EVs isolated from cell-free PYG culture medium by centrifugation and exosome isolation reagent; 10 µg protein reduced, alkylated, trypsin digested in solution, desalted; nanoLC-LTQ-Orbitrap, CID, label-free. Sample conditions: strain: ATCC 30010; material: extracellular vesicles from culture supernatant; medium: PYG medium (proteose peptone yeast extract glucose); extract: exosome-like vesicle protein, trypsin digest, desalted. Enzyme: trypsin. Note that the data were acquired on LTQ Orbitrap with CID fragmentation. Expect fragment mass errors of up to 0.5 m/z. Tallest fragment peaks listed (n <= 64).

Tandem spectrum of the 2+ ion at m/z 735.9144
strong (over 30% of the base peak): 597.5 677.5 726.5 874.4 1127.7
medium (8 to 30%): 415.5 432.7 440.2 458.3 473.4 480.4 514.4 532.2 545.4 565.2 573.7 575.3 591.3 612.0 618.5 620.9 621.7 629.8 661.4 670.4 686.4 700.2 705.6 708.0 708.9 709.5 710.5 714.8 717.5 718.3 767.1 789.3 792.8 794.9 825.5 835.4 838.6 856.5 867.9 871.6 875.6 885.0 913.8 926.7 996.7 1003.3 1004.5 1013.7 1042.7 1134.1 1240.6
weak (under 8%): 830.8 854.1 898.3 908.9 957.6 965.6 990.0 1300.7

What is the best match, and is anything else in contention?
GLTWSTVEPGVLIV, near certain, 99%

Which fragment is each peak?
440.2 [b4-H2O+], 458.3 [b4+], 545.4 [b5+], 597.5 [y6+], 717.5 [a7+], 726.5 [y7+], 825.5 [y8+], 856.5 [b8-H2O+], 874.4 [b8+], 875.6 [b8+ M+1], 926.7 [y9+], 1013.7 [y10+], 1127.7 [b11+], 1300.7 [y12+]

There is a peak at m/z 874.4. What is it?
m/z 874.4 is identified as b8+, representing the first 8 residues (GLTWSTVE), charge 1+.

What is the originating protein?
Leucine-binding protein domain-containing protein (ACA1_279470, L8H749), residues 222 to 235.

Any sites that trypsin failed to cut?
None were missed.

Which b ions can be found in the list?
b4, b5, b8 and b11.